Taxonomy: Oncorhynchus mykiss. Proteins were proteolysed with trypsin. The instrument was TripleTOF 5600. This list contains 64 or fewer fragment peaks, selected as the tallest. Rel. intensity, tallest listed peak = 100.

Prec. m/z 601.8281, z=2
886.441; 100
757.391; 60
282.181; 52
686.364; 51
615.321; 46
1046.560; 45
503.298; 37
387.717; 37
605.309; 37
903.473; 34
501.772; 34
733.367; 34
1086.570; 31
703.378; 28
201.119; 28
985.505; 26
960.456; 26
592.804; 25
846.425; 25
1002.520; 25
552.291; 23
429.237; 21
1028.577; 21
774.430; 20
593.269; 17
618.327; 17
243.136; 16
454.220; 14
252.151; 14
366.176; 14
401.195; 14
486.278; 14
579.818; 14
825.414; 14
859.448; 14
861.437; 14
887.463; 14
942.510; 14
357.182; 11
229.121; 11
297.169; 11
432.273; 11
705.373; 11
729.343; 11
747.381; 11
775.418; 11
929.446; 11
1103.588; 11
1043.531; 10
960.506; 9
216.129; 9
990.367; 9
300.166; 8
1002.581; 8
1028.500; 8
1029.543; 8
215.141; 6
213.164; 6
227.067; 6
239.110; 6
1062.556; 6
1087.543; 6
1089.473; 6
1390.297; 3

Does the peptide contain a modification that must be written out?
No.

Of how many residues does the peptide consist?
Peptide length = 11 residues.

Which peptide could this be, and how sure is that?
1. VTVEAAEATRR	very high, 99%

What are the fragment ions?
229.121 is int VE; 282.181 is b3-H2O; 387.717 is y7²⁺; 429.237 is b4; 432.273 is y3; 486.278 is y4-NH3; 501.772 is y9²⁺; 503.298 is y4; 552.291 is y10²⁺; 615.321 is y5-NH3; 686.364 is y6-NH3; 703.378 is y6; 757.391 is y7-NH3; 774.430 is y7; 886.441 is y8-NH3; 903.473 is y8; 985.505 is y9-NH3; 1002.520 is y9; 1086.570 is y10-NH3; 1103.588 is y10

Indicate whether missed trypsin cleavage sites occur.
The chain stayed uncut after R10, which makes 1.

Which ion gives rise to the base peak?
m/z 886.441 is assigned as y8-NH3, that is, the last 8 residues (EAAEATRR), charge 1+ after loss of ammonia.